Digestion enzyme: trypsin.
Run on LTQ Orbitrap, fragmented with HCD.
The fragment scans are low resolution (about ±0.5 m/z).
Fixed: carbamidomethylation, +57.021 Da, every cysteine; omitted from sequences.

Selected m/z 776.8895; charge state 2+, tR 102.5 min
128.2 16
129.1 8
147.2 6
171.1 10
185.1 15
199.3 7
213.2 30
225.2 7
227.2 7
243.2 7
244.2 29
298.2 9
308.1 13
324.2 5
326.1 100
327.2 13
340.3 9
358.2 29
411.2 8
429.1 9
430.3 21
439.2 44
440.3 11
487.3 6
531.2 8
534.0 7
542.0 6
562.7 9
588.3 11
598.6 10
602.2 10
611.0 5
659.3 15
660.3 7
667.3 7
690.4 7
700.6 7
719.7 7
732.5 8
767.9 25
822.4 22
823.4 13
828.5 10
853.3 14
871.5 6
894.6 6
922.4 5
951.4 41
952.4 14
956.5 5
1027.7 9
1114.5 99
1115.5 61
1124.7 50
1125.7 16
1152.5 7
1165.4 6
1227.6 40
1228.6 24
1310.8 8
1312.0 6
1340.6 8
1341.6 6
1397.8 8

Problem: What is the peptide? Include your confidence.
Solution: DPLLYEYAGTWPK (secure, 99%)

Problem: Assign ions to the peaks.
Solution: 147.2: y(1), 185.1: a(2), 213.2: b(2), 227.2: y(2)-17, 244.2: y(2), 298.2: a(3), 308.1: b(3)-18, 326.1: b(3), 411.2: a(4), 430.3: y(3), 439.2: b(4), 440.3: b(4) 13C, 531.2: y(4), 588.3: y(5), 602.2: b(5), 659.3: y(6), 660.3: y(6) 13C, 767.9: precursor-18^2, 822.4: y(7), 823.4: y(7) 13C, 951.4: y(8), 952.4: y(8) 13C, 1114.5: y(9), 1115.5: y(9) 13C, 1227.6: y(10), 1228.6: y(10) 13C, 1340.6: y(11), 1341.6: y(11) 13C

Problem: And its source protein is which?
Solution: Vitellogenin 6 precursor (vtg6, A0A8M1NG90), residues 85 to 97 (other genes whose proteins hold it: 4).